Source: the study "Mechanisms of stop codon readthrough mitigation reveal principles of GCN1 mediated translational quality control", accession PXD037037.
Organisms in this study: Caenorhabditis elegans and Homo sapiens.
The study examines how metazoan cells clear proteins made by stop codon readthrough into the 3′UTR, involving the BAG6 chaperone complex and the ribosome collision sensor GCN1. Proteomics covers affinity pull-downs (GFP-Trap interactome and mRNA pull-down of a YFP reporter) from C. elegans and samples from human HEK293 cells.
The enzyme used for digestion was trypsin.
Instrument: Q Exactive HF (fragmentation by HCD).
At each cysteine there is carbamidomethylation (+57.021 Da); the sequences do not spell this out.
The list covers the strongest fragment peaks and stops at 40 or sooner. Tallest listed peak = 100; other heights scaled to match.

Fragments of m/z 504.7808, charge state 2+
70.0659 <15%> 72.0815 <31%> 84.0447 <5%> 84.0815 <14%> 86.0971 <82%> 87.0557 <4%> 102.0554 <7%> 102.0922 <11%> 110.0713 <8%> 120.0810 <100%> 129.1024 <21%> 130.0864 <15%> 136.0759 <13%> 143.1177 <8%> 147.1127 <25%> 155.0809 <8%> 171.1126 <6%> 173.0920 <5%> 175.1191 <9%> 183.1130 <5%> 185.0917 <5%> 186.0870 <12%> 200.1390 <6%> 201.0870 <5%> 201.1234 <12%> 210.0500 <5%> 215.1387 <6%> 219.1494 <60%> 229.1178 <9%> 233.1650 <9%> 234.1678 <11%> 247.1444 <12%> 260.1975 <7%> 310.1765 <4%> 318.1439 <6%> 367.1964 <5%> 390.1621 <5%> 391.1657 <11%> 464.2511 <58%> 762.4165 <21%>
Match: FVANIPGYK
Confidence: 0.99
Calculated mass: 1007.5440 Da; Error: +3.0 ppm; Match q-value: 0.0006; Source protein: Proteasome subunit beta type-2 (pbs-4, P91477); Position in protein: 174-182; Taxon: Caenorhabditis elegans; Neutral mass: 1007.547 Da; Residues the ladder does not order: F1-V2, A3-I5
Peak assignments:
70.0659	imm. P
72.0815	imm. V
84.0815	imm. K-NH3
86.0971	imm. L/I
87.0557	imm. N
120.0810	imm. F
129.1024	y1-H2O
130.0864	y1-NH3
136.0759	imm. Y
143.1177	internal VA-CO
147.1127	y1
155.0809	internal PG
171.1126	internal VA
186.0870	internal AN
219.1494	a2
247.1444	b2
310.1765	y2
318.1439	internal PGY
367.1964	y3
464.2511	y4
762.4165	y7